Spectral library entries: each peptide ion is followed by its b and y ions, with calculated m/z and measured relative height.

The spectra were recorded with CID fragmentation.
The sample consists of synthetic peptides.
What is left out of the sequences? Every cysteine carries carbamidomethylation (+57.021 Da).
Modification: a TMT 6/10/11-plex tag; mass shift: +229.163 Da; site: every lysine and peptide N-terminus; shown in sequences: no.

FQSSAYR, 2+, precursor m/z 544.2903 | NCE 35
175.119 22 y1
248.629 3 y4++
338.182 6 y2
377.239 22 b1
409.219 5 y3
496.251 10 y4
505.297 27 b2
583.283 16 y5
592.329 11 b3
679.361 27 b4
711.342 33 y6
750.398 100 b5
913.462 57 b6

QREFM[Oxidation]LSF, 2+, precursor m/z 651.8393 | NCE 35
253.118 11 y2
358.229 5 b1
366.202 3 y3
469.242 38 b5++
473.229 3 y7++
513.238 8 y4
514.330 11 b2
525.784 41 b6++
569.300 100 b7++
790.441 5 b4
937.476 8 b5
945.450 3 y7
1050.560 11 b6

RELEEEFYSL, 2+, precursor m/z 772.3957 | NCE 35
382.197 2 y3
386.271 6 b1
443.745 20 b5++
508.267 66 b6++
515.314 5 b2
529.266 1 y4
581.801 100 b7++
628.398 5 b3
658.308 2 y5
663.332 89 b8++
706.848 60 b9++
757.441 11 b4
787.351 1 y6
886.483 13 b5
1015.526 25 b6
1162.594 37 b7
1325.657 17 b8
1412.690 2 b9

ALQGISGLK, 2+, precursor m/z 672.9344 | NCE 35
301.207 61 b1
373.752 3 y5++
376.276 70 y1
414.291 44 b2
489.360 10 y2
542.350 66 b3
546.381 35 y3
599.371 40 b4
633.413 100 y4
712.456 55 b5
746.497 20 y5
799.488 25 b6
803.519 95 y6
856.509 17 b7
931.577 44 y7
969.593 50 b8
1044.661 46 y8

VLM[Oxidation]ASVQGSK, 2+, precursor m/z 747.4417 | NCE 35
329.239 50 b1
376.276 50 y1
442.323 100 b2
520.329 100 y3
589.358 50 b3
648.388 100 y4
660.395 50 b4
834.488 50 y6
905.525 50 y7
1165.645 50 y9